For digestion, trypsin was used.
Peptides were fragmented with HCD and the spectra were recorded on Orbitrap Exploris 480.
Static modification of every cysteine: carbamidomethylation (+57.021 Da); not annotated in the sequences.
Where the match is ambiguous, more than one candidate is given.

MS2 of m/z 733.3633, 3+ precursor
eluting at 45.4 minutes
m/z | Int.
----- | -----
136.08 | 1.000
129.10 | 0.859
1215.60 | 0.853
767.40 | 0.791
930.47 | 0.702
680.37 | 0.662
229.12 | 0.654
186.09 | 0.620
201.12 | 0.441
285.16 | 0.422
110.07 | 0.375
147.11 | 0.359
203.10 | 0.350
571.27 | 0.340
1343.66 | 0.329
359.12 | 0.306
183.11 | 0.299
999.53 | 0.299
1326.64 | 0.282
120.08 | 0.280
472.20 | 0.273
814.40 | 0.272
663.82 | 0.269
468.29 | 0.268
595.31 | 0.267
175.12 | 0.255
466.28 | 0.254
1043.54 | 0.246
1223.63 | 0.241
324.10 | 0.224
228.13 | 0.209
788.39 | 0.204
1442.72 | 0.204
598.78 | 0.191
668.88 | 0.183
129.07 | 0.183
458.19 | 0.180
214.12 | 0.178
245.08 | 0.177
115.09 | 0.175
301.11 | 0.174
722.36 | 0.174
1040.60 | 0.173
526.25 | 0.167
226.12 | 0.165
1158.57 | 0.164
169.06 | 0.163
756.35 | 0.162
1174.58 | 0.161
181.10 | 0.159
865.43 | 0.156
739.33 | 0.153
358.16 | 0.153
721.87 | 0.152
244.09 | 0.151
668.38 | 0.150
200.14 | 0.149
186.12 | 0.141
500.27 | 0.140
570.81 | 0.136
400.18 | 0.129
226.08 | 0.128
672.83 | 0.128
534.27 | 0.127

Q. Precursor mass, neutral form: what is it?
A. 2197.068 Da, the result of (m/z minus 1.00728) times 3.

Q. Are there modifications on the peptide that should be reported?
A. Negative.

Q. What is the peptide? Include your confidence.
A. LDENVGQVQGDLYSPDHAIK
Confidence: 99%
Close rivals: none close

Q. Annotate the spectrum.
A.
* 110.07 = imm H
* 129.10 = y1-H2O
* 136.08 = imm Y
* 147.11 = y1
* 186.09 = GQ internal
* 186.12 = NV-CO internal
* 200.14 = QV-CO internal
* 201.12 = a2
* 214.12 = NV internal
* 226.08 = EN-H2O internal
* 228.13 = QV internal
* 229.12 = b2
* 244.09 = EN internal
* 245.08 = DE internal
* 285.16 = VGQ internal
* 301.11 = QGD internal
* 358.16 = b3
* 359.12 = DEN internal
* 400.18 = ENVG internal
* 458.19 = DENV internal
* 468.29 = y4
* 472.20 = b4
* 534.27 = PDHAI internal
* 571.27 = b5
* 663.82 = y12-NH3^2+
* 680.37 = y6
* 721.87 = y13^2+
* 722.36 = y13^2+ M+1
* 739.33 = b7-NH3
* 756.35 = b7
* 767.40 = y7
* 814.40 = y15^2+
* 930.47 = y8
* 1043.54 = y9
* 1158.57 = y10
* 1215.60 = y11
* 1326.64 = y12-NH3
* 1343.66 = y12
* 1442.72 = y13